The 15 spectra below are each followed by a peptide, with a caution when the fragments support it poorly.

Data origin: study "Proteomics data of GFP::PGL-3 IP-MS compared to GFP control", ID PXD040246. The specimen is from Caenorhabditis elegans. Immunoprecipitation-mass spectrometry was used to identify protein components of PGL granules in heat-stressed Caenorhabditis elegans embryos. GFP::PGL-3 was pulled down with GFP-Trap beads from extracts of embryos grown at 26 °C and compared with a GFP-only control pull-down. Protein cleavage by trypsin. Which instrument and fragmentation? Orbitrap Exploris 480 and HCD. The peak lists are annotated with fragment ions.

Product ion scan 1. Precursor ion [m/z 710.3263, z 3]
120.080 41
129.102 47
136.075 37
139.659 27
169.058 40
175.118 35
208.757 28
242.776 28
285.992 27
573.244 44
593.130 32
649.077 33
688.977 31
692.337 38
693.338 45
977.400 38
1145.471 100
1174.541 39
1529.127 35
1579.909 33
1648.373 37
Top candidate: not identified

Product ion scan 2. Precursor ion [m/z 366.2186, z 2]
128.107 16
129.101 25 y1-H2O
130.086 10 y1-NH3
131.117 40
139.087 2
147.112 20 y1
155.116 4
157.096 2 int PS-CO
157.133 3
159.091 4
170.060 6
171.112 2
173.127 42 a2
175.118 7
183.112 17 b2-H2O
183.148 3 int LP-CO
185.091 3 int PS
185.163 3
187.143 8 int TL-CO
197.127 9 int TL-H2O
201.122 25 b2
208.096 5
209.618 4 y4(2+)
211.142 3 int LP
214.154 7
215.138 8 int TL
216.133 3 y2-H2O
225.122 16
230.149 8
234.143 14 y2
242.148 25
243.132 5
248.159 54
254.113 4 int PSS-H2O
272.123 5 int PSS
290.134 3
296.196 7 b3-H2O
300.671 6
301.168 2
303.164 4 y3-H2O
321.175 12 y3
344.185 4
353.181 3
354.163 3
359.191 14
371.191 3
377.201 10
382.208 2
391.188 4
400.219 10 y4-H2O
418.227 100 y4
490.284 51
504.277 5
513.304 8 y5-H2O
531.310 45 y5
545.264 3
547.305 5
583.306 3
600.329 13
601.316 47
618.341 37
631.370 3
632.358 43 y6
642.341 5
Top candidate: VTLPSSK - secure

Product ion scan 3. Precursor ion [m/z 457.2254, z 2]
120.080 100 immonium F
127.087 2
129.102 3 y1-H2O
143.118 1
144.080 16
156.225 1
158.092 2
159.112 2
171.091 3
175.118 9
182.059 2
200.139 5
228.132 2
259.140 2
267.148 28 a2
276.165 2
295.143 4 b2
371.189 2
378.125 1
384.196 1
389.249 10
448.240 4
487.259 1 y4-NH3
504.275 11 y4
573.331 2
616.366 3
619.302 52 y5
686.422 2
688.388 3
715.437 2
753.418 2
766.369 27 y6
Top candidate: FFDNDKK - outside chance

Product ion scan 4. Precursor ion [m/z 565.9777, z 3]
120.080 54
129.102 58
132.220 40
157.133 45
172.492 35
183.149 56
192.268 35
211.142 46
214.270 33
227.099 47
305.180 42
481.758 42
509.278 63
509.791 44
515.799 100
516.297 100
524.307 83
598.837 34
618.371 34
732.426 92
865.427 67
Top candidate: no confident match

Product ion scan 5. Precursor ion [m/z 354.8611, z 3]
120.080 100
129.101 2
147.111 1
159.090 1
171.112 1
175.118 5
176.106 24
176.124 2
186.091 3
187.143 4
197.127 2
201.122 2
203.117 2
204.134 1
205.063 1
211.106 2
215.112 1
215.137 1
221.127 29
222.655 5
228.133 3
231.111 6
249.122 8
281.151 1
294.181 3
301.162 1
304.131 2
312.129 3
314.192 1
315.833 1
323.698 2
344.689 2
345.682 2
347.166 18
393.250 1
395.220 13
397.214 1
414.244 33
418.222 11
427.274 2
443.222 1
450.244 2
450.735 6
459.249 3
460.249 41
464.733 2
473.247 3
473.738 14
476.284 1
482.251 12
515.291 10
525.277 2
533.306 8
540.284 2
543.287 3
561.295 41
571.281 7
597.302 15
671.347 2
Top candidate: no peptide assigned

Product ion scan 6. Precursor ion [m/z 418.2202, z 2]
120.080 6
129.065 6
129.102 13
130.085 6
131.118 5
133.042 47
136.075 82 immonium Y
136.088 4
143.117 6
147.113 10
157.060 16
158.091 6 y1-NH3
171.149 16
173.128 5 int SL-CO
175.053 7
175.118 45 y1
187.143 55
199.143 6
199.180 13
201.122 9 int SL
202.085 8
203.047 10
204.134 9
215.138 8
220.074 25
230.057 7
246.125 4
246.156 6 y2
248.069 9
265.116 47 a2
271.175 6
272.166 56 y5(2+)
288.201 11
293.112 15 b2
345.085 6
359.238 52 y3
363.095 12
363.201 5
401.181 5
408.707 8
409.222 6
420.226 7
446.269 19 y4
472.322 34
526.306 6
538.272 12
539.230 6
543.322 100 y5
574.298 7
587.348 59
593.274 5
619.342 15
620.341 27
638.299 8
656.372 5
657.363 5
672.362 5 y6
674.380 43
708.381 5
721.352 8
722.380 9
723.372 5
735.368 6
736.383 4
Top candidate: YEPSLAR - probable

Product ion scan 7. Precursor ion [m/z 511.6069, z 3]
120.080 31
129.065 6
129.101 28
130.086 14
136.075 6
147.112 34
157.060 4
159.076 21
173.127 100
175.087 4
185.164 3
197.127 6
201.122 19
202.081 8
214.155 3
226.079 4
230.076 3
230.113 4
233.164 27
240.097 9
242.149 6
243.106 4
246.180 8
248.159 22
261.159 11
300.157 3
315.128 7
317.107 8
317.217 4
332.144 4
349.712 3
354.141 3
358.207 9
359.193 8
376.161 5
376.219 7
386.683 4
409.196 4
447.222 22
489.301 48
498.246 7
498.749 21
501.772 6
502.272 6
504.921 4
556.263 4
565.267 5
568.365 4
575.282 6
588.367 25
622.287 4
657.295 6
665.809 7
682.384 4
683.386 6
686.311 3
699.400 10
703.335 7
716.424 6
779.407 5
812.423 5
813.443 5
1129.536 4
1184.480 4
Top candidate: unassigned

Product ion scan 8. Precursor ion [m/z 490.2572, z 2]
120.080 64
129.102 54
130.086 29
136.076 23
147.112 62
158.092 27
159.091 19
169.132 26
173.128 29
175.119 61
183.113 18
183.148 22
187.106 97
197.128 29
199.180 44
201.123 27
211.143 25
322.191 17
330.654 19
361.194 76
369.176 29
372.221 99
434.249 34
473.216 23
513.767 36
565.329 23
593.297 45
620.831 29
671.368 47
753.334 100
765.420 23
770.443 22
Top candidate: no reliable match

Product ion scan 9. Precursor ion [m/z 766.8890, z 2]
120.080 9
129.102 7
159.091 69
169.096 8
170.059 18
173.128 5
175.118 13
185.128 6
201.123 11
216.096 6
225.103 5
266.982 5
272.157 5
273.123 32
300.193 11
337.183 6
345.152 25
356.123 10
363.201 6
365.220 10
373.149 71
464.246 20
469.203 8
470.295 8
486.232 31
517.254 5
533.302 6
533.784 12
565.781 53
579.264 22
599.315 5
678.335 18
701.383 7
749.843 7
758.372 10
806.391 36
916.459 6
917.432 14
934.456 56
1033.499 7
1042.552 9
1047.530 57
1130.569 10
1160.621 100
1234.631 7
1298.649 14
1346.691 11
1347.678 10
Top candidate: no confident match

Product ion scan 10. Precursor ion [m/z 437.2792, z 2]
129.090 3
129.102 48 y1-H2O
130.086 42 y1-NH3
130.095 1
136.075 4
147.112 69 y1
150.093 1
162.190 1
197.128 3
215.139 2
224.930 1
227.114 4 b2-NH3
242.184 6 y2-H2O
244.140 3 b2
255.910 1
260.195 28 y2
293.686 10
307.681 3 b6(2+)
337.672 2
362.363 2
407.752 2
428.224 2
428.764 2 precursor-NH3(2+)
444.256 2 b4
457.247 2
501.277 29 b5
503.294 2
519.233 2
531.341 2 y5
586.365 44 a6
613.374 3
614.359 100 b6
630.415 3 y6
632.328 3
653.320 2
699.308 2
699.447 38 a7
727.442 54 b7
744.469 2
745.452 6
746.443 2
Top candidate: SRVTGILK - probable

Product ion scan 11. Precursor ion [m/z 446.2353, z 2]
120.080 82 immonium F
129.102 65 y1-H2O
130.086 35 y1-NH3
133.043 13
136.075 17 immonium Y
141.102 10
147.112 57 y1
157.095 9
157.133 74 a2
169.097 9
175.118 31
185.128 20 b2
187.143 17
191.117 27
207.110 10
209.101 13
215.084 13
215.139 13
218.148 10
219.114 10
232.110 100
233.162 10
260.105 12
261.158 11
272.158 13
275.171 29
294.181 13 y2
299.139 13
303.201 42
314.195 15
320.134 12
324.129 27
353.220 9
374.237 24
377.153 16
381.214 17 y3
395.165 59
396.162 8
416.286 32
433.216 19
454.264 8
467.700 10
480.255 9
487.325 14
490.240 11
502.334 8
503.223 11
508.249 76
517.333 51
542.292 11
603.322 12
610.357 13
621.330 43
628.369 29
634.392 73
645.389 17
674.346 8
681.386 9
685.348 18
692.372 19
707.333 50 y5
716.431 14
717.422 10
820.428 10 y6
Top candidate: AIYYSFK - favoured

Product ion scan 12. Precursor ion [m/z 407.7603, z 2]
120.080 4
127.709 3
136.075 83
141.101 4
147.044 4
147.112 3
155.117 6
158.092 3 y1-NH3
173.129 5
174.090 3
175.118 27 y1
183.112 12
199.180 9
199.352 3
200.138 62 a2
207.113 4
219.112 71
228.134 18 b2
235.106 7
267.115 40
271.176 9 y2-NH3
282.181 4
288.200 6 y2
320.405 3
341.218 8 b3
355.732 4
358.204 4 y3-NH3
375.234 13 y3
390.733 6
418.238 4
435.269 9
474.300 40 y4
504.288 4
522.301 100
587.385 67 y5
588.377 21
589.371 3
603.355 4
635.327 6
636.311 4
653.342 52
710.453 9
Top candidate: NLLVSIR - probable

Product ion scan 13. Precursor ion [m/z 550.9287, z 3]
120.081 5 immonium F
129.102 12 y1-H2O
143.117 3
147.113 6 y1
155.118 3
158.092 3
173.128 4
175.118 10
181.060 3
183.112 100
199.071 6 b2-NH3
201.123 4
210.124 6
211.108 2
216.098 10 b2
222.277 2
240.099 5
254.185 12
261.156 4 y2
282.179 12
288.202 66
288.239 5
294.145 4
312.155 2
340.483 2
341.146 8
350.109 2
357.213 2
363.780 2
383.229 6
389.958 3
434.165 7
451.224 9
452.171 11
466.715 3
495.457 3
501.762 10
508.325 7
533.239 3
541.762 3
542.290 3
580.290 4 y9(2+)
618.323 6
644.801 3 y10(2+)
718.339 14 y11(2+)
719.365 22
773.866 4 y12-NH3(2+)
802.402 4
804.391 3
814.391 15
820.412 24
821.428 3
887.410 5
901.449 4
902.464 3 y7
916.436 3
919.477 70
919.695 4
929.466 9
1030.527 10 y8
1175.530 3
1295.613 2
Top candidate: SQFEEQNRELENK - probable

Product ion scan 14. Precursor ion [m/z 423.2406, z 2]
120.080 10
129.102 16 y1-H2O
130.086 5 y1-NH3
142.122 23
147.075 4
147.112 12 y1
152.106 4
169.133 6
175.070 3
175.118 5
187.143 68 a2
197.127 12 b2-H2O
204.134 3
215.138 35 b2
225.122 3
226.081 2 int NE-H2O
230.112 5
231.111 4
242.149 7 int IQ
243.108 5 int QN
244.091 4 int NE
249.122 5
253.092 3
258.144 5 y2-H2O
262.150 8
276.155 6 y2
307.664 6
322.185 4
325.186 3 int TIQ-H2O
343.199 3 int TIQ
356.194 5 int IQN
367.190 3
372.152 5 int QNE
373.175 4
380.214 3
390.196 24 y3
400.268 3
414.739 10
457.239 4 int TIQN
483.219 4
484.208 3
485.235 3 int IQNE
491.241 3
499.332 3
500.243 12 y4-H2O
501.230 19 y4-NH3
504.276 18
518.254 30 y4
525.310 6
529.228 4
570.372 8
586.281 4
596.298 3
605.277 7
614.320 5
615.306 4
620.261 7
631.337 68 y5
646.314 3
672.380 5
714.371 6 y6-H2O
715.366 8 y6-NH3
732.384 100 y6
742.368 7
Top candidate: ITIQNEK - secure

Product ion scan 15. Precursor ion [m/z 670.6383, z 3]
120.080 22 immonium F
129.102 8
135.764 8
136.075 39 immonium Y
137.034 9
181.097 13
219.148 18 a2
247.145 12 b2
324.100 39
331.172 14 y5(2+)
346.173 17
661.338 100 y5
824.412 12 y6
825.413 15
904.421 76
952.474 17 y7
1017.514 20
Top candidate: VFQNQM(+15.99)FM(+15.99)QYPFNQR - probable